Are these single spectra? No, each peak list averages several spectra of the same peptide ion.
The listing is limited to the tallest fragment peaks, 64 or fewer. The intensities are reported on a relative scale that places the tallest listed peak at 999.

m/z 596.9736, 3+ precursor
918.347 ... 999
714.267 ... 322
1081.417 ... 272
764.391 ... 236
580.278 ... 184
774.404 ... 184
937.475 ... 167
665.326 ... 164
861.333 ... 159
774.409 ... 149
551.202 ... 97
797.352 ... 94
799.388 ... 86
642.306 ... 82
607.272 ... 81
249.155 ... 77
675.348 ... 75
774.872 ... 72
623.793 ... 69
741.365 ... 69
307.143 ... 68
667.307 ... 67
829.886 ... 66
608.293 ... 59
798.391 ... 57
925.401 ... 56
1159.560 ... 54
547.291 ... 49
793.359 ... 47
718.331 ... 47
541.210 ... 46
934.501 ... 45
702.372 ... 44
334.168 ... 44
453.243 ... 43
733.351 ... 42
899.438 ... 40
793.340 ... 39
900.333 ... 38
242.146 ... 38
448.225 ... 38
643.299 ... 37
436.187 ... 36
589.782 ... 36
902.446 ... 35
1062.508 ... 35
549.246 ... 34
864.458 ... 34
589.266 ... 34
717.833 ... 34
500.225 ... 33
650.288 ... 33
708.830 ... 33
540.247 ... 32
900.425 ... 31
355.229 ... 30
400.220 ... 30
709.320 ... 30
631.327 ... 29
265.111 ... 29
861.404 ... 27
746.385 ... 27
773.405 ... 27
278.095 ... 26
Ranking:
- LQLTSSPYTGVGHC[Carbamidomethyl]IR (near certain)
PTMs: carbamidomethylation on C14
Formula: C77H125N23O24S
Intensity explained: 20%
Order taken from the database: L1-Q2, G12-H13, C14-R16
Fragment annotation:
918.347 ... 999 (?)
714.267 ... 322 (?)
1081.417 ... 272 (?)
764.391 ... 236 (?)
580.278 ... 184 (y10++)
774.404 ... 184 (?)
937.475 ... 167 (?)
665.326 ... 164 (?)
861.333 ... 159 (?)
774.409 ... 149 (?)
551.202 ... 97 (?)
797.352 ... 94 (?)
799.388 ... 86 (b15-NH3++)
642.306 ... 82 (y5)
607.272 ... 81 (?)
249.155 ... 77 (?)
675.348 ... 75 (?)
774.872 ... 72 (?)
623.793 ... 69 (y11++)
741.365 ... 69 (y6)
307.143 ... 68 (?)
667.307 ... 67 (y12++)
829.886 ... 66 (y15-NH3++)
608.293 ... 59 (?)
798.391 ... 57 (y7)
925.401 ... 56 (?)
1159.560 ... 54 (y10)
547.291 ... 49 (?)
793.359 ... 47 (?)
718.331 ... 47 (y13++ 13C)
541.210 ... 46 (?)
934.501 ... 45 (?)
702.372 ... 44 (?)
334.168 ... 44 (?)
453.243 ... 43 (?)
733.351 ... 42 (?)
899.438 ... 40 (y8)
793.340 ... 39 (?)
900.333 ... 38 (?)
242.146 ... 38 (b2)
448.225 ... 38 (y3)
643.299 ... 37 (y5 13C)
436.187 ... 36 (?)
589.782 ... 36 (?)
902.446 ... 35 (?)
1062.508 ... 35 (y9)
549.246 ... 34 (?)
864.458 ... 34 (?)
589.266 ... 34 (?)
717.833 ... 34 (y13++)
500.225 ... 33 (?)
650.288 ... 33 (?)
708.830 ... 33 (y13-H2O++)
540.247 ... 32 (?)
900.425 ... 31 (?)
355.229 ... 30 (b3)
400.220 ... 30 (?)
709.320 ... 30 (y13-NH3++)
631.327 ... 29 (?)
265.111 ... 29 (?)
861.404 ... 27 (?)
746.385 ... 27 (?)
773.405 ... 27 (?)
278.095 ... 26 (?)

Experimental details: Sampled organism(s): Zea mays. Fragmentation = CID.